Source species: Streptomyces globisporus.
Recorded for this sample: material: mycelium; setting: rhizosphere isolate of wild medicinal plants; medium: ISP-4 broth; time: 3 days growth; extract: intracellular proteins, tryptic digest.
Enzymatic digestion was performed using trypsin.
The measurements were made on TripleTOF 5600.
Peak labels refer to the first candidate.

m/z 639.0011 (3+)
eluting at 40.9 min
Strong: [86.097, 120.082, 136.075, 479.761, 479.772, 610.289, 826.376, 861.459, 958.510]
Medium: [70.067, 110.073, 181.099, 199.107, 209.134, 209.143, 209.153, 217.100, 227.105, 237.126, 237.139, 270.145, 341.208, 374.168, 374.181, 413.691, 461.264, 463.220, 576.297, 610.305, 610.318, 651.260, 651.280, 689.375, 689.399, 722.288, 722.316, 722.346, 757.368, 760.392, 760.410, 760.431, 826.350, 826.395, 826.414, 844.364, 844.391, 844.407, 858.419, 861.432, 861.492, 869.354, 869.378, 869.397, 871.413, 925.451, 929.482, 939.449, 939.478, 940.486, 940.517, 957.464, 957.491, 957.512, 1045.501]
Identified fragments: y4+ = 461.26, y5+ = 576.30, y6+ = 689.38, y7+ = 760.41, y8+ = 861.46, y9+ = 958.51, y9++ = 479.76, b2+ = 237.14, b4+ = 463.22, b5+ = 610.31, b6+ = 757.37, b7+ = 844.39, b8+ = 957.49, y9-H2O+ = 940.52, b7-H2O+ = 826.40, b7-H2O++ = 413.69, b8-H2O+ = 939.48, a2+ = 209.14, a8+ = 929.48, PT internal = 199.11, PTA internal = 270.15, PEF internal = 374.17, immonium P = 70.07, immonium L/I = 86.10, immonium H = 110.07, immonium F = 120.08, b8-H2O+ isotope = 940.49
Assignment: HVPEFFSLPTAIDNSLK (confidence 99%)
Formula: C89H135N21O26
Calculated monoisotopic mass: 1913.9887 Da
Precursor mass error: -3.8 ppm
Explained intensity: 53%
Backbone bonds with an ion: 11 of 16
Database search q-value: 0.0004
Protein's organism: Streptomyces globisporus
Observed mass: 1913.981 Da
Stretches of unproven order: H1-V2, P3-E4, N14-K17